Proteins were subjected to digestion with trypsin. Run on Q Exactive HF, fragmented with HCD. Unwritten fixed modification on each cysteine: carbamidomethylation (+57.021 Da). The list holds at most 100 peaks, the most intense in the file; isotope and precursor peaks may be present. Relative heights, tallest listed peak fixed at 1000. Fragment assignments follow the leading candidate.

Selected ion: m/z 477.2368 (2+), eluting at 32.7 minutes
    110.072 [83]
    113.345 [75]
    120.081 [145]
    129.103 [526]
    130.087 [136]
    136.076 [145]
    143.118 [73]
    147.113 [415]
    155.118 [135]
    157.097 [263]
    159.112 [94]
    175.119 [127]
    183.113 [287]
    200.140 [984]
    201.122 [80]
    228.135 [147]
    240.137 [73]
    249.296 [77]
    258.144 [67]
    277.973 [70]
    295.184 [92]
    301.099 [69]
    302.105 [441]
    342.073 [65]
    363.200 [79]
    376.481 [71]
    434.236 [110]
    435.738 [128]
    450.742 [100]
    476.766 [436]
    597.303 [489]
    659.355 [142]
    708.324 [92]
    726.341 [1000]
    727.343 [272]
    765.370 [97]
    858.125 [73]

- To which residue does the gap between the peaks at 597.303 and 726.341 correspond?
  The residue mass of glutamate (E) is 129.043, which matches the gap of 129.038.

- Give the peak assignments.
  {"136.08": "Imm-Y", "175.12": "y1", "200.14": "a2", "228.14": "b2", "363.20": "y3", "434.24": "y4", "597.30": "y5", "708.32": "y6-H2O", "726.34": "y6", "727.34": "y6 13C"}

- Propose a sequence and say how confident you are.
  * NIEYATSR [secure, 99%]

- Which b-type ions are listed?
  b2.

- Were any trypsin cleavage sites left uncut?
  Missed sites: 0.